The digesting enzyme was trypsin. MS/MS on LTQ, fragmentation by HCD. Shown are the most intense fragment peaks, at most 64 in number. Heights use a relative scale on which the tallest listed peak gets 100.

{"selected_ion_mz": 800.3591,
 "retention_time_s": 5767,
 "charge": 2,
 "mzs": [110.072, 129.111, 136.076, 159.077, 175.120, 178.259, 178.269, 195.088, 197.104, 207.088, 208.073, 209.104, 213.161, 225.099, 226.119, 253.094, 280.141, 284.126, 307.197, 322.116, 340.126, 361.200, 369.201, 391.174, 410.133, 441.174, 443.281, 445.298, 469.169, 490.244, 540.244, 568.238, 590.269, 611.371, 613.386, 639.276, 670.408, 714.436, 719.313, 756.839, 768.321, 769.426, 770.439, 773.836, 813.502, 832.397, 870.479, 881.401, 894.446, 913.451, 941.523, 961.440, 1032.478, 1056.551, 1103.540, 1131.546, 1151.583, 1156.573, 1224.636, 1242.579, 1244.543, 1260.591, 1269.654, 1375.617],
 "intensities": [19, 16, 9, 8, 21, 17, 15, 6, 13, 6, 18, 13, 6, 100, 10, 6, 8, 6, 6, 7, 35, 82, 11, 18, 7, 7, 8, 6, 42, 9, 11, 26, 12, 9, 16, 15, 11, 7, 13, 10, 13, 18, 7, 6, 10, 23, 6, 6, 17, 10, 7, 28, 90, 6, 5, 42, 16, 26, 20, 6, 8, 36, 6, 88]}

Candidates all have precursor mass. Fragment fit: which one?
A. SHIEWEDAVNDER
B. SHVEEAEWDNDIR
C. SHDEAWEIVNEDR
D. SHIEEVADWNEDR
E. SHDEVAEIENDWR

It is E, SHDEVAEIENDWR.

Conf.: very strong
Peak identities:
H immonium 110.072
y1+ 175.120
a2+ 197.104
b2-H2O+ 207.088
b2+ 225.099
int(HD) 253.094
b3-H2O+ 322.116
b3+ 340.126
y2+ 361.200
a4+ 441.174
b4+ 469.169
a5+ 540.244
b5+ 568.238
y4+ 590.269
b6+ 639.276
y5+ 719.313
y12++ 756.839
b7+ 768.321
y6+ 832.397
b8+ 881.401
y7+ 961.440
y8+ 1032.478
y9+ 1131.546
y10-H2O+ 1242.579
y10+ 1260.591
y11+ 1375.617